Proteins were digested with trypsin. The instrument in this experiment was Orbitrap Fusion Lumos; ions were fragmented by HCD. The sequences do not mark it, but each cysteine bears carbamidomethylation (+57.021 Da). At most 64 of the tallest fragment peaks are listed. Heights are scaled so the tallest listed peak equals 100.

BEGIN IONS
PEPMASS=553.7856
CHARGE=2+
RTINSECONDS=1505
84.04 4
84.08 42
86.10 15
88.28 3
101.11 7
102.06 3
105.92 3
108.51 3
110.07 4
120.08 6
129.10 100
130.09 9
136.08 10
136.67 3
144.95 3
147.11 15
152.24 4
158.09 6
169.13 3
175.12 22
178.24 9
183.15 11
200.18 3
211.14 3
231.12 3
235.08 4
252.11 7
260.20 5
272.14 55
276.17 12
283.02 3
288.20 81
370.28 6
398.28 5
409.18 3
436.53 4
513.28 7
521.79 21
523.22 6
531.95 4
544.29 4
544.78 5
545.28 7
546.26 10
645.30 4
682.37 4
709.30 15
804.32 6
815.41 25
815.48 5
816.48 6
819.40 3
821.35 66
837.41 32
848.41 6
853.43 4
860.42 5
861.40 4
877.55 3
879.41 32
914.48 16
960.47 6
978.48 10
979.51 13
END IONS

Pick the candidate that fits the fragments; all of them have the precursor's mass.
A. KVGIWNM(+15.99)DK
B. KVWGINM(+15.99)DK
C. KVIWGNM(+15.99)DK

A, namely KVGIWNM(+15.99)DK.

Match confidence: firm
Peak annotations: 129.10 -> y1-H2O, 84.08 -> imm(K-NH3), 879.41 -> y7, 815.41 -> y7-CH4SO, 521.79 -> precursor-CH4SO²⁺, 914.48 -> y8-CH4SO, 86.10 -> imm(L/I), 709.30 -> y5, 147.11 -> y1, 978.48 -> y8, 130.09 -> y1-NH3, 545.28 -> precursor-NH3²⁺, 101.11 -> a1, 523.22 -> y4, 370.28 -> a4, 960.47 -> b8, 544.78 -> precursor-H2O²⁺, 398.28 -> b4, 645.30 -> y5-CH4SO, 861.40 -> y7-H2O, 409.18 -> y3, 200.18 -> a2, 211.14 -> b2-NH3